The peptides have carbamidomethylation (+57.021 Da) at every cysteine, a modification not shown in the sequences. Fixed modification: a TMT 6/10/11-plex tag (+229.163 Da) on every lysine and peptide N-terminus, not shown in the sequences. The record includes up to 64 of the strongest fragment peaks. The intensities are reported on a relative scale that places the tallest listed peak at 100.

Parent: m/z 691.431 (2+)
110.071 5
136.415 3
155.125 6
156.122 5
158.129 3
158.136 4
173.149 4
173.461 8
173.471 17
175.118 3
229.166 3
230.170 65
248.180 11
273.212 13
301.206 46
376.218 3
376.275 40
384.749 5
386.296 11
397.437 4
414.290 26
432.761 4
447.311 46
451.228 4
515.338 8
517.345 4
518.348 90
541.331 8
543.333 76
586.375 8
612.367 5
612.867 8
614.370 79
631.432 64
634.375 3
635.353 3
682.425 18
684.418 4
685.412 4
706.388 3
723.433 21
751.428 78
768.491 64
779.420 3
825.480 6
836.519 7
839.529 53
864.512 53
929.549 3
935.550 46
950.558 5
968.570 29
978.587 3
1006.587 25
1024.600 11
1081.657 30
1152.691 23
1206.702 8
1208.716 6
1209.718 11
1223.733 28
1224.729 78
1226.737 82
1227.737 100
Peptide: ALEAHLAAK
Probability: 0.99
Modifications: only the fixed ones; Molecular formula: C57[13C]8H110N14[15N]2O16; Monoisotopic mass: 1380.8495 Da; Share of listed intensity explained: 69%; Taxon: Chaetomium thermophilum; Residues the ladder does not order: none
Fragment annotation:
- y1, 376.28
- y2, 447.31
- y3, 518.35
- y4, 631.43
- y5, 768.49
- y5(2+), 384.75
- y6, 839.53
- y7, 968.57
- y8, 1081.66
- y8(2+), 541.33
- b1, 301.21
- b2, 414.29
- b3, 543.33
- b4, 614.37
- b5, 751.43
- b5(2+), 376.22
- b6, 864.51
- b6(2+), 432.76
- b7, 935.55
- b8, 1006.59
- y7-H2O, 950.56
- a1, 273.21
- a2, 386.30
- a3, 515.34
- a4, 586.38
- a5, 723.43
- a6, 836.52
- a8, 978.59
- precursor-H2O(2+), 682.43
- LEAH internal, 451.23
- immonium H, 110.07
- cleaved tag, 230.17

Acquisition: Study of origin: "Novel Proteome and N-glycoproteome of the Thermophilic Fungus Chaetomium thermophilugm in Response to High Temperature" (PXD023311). Source species: Thermochaetoides thermophila. The sample: strain: CGMCC 3.17990; material: mycelium; medium: CCM medium; time: 3 days growth; temperature: 30, 50 and 55 °C mixed in one TMT set; fraction: 8. The digest was prepared with trypsin. Which instrument and fragmentation? Q Exactive Plus and HCD.